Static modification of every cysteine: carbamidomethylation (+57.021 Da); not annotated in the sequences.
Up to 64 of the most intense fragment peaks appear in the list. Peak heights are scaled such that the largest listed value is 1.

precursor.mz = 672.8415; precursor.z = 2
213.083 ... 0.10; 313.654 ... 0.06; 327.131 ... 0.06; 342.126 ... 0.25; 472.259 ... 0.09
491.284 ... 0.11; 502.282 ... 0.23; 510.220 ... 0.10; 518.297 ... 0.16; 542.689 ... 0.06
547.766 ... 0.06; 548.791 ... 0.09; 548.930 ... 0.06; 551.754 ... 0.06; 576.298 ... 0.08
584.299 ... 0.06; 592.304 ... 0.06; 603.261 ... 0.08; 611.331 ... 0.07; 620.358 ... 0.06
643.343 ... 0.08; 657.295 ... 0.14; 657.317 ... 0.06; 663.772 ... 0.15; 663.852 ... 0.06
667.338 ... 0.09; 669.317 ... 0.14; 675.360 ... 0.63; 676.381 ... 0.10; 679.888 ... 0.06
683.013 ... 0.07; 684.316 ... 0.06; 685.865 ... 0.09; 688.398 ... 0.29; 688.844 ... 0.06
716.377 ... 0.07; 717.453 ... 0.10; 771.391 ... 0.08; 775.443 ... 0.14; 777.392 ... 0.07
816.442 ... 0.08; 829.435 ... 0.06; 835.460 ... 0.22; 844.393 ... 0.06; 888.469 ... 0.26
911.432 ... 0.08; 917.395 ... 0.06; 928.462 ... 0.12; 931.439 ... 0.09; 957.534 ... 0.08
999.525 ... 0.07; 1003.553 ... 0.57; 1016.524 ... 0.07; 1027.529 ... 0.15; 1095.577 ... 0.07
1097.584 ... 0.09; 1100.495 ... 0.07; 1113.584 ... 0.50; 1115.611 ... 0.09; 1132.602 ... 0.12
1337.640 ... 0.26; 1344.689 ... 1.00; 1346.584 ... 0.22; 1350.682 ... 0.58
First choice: PDEPAFGLTLER, 70%
Measured neutral mass: 1343.668 Da
Fragment assignments: 518.297 is y4, 688.398 is y6, 835.460 is y7, 1003.553 is y9, 502.282 is y9 2+, 1132.602 is y10, 213.083 is b2, 342.126 is b3, 510.220 is b5, 657.295 is b6

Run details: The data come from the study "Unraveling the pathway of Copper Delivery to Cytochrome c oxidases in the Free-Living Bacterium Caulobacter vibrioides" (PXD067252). Source species: Caulobacter vibrioides NA1000. Digestion enzyme: trypsin. The peptides were measured on timsTOF Pro.